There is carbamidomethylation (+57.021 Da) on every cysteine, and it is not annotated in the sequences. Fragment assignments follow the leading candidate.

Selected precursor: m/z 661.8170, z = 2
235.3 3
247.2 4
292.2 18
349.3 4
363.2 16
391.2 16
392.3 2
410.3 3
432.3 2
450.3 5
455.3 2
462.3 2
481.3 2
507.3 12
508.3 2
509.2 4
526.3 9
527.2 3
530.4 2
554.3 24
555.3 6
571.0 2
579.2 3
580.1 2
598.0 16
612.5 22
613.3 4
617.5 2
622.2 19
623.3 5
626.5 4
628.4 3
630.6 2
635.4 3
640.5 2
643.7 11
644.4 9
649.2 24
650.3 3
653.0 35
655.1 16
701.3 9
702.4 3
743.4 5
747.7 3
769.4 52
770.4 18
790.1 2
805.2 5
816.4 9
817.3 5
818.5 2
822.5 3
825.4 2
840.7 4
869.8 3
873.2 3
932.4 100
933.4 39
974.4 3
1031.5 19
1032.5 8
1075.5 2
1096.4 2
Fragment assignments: 349.3 = y(3) +TTK; 450.3 = y(4) +T; 507.3 = y(5) +G; 622.2 = y(6) +D; 769.4 = y(7) +F; 932.4 = y(8) +Y; 1031.5 = y(9) +V; 598.0 = y(10)^2 +Y; 626.5 = y(11)^2 +G; 292.2 = b(3) +AGY; 391.2 = b(4) +V; 554.3 = b(5) +Y; 701.3 = b(6) +F; 816.4 = b(7) +D; 873.2 = b(8) +G; 974.4 = b(9) +T; 1075.5 = b(10) +T; 432.3 = y(4)-H2O; 363.2 = a(4); 526.3 = a(5); 653.0 = p-H2O^2; 392.3 = b(4) iso1; 508.3 = y(5) iso1; 555.3 = b(5) iso1; 623.3 = y(6) iso1; 702.4 = b(6) iso1; 770.4 = y(7) iso1; 817.3 = b(7) iso1; 933.4 = y(8) iso1; 1032.5 = y(9) iso1
Likeliest peptide: AGYVYFDGTTTK (confidence 0.99)
Formula: C61H87N13O20
Theoretical neutral mass: 1321.6190 Da
Backbone bonds with an ion: 10 of 11
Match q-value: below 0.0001
Protein match: Sushi, von Willebrand factor type A, EGF and pentraxin domain-containing protein 1 (A0A8W8JQB4)
Taxon: Magallana gigas

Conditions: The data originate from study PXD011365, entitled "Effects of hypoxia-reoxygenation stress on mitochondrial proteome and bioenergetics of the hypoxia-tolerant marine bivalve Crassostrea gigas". Sample source (organism): Magallana gigas. Conditions of this sample: material: gill mitochondria; extract: phosphoprotein-enriched mitochondrial proteins. Protease: trypsin. Fragment masses are of low resolution, good to about 0.5 m/z.